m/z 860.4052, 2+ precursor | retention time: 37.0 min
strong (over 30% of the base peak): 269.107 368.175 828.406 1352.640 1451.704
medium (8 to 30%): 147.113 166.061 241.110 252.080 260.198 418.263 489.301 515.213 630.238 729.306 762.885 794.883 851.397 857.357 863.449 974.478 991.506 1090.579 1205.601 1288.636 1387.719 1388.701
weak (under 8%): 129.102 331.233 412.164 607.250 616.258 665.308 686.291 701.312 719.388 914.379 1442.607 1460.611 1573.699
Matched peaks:
* 147.113 = y1 +K
* 260.198 = y2 +I
* 331.233 = y3 +A
* 418.263 = y4 +S
* 489.301 = y5 +A
* 719.388 = y7 +TE
* 863.449 = y9 +GS
* 991.506 = y10 +Q
* 1090.579 = y11 +V
* 1205.601 = y12 +D
* 1352.640 = y13 +M[+15.9949]
* 1451.704 = y14 +V
* 794.883 = y15²⁺ +H
* 269.107 = b2 +MH
* 368.175 = b3 +V
* 515.213 = b4 +M[+15.9949]
* 630.238 = b5 +D
* 729.306 = b6 +V
* 857.357 = b7 +Q
* 914.379 = b8 +G
* 616.258 = b11²⁺ +STE
* 1460.611 = b14 +ASA
* 1573.699 = b15 +I
* 129.102 = y1-H2O
* 974.478 = y10-NH3
* 1288.636 = y13-CH4SO
* 762.885 = y15-CH4SO²⁺
* 665.308 = b6-CH4SO
* 607.250 = b11-H2O²⁺
* 686.291 = b13-H2O²⁺
* 1442.607 = b14-H2O
* 241.110 = a2
* 701.312 = a6
* 828.406 = precursor-CH4SO²⁺
* 851.397 = precursor-H2O²⁺
What it could be:
* MHVM[+15.9949]DVQGSTEASAIK [99%]
Precursor error: -0.5 ppm | Explained intensity: 91% | Taxon: Rattus norvegicus | Precursor neutral mass: 1718.796 Da | Residues the ladder does not order: T10-E11

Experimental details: The sample comes from Rattus norvegicus. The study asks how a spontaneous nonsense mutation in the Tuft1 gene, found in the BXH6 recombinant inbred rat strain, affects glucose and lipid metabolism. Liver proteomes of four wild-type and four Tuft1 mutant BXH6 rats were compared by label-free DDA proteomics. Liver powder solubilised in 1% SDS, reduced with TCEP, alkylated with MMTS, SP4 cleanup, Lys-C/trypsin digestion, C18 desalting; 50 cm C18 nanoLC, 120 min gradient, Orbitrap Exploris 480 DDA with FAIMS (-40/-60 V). Recorded for this sample: strain: BXH6 recombinant inbred; material: liver; genotype: wild type. Proteins were cut into peptides with trypsin. Data were collected with HCD fragmentation on Orbitrap Exploris 480.